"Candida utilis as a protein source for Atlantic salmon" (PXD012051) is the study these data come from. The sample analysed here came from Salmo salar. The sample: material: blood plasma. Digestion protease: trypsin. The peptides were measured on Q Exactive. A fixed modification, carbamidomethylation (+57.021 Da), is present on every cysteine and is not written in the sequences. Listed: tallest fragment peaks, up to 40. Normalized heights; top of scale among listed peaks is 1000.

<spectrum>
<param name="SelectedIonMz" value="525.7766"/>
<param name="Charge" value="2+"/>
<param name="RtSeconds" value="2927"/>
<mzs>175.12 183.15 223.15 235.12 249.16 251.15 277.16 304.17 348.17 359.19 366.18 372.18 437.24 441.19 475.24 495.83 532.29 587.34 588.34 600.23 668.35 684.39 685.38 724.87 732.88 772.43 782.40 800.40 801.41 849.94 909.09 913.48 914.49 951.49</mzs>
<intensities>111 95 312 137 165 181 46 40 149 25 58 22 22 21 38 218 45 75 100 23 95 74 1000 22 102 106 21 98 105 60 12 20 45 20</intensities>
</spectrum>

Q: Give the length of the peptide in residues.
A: It contains 8 residues.

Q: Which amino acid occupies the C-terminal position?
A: The residue is arginine (R).

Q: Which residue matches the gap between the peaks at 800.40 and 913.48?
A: Observed difference: 113.08. Matching residue: leucine or isoleucine (L/I). Residue mass: 113.08.

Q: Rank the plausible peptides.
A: HLDPIWNR, 99%

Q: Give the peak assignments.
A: 685.38 (y5), 223.15 (a2), 251.15 (b2), 348.17 (b3-H2O), 175.12 (y1), 800.40 (y6), 668.35 (y5-NH3), 366.18 (b3), 475.24 (y3), 782.40 (y6-H2O), 913.48 (y7)

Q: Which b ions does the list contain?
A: b2 and b3.

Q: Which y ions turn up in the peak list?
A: y1, y3, y5, y6 and y7.

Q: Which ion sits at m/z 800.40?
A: That peak, m/z 800.40, is y6: the last 6 residues (DPIWNR), charge 1+.